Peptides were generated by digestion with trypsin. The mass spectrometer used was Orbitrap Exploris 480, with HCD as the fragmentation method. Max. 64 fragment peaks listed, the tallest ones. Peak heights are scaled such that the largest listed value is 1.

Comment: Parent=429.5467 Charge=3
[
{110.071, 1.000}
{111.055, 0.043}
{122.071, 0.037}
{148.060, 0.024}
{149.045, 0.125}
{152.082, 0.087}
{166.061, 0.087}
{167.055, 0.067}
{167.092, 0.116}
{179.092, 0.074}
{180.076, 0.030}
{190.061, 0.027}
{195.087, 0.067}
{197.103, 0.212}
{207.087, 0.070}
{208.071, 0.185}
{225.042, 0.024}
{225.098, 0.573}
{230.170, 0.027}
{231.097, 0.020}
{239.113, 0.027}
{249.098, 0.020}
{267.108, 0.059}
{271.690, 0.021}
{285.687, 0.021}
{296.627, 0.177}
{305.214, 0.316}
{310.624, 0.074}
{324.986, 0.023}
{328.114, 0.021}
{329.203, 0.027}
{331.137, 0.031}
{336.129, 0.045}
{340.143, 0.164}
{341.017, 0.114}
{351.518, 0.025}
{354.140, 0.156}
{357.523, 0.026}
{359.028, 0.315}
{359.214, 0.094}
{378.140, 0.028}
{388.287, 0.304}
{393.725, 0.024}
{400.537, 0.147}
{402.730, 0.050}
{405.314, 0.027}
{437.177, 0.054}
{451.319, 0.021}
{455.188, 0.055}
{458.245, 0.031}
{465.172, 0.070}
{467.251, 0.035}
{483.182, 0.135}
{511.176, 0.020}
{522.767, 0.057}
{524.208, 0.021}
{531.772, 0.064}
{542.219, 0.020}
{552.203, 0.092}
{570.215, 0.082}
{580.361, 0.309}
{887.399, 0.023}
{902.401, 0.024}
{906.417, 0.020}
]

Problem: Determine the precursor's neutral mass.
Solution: The value is 1285.618 Da, the product of (m/z − 1.00728) and 3.

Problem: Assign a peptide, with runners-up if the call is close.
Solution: {"SHEESHK[+304.2071]E": "secure"}

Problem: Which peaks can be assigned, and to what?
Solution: 110.071 (immonium H) | 225.098 (b2) | 305.214 (intact tag) | 580.361 (y2) | 197.103 (a2) | 354.140 (b3) | 400.537 (y7+++) | 483.182 (b4) | 359.214 (y3++) | 552.203 (b5-H2O) | 570.215 (b5) | 207.087 (b2-H2O) | 465.172 (b4-H2O) | 531.772 (y6++) | 267.108 (int(HE)) | 522.767 (y6-H2O++) | 455.188 (a4) | 402.730 (y4++) | 336.129 (b3-H2O) | 467.251 (y5++) | 458.245 (y5-H2O++) | 239.113 (int(HE-CO)) | 393.725 (y4-H2O++) | 148.060 (y1) | 249.098 (int(HE-H2O)) | 542.219 (a5)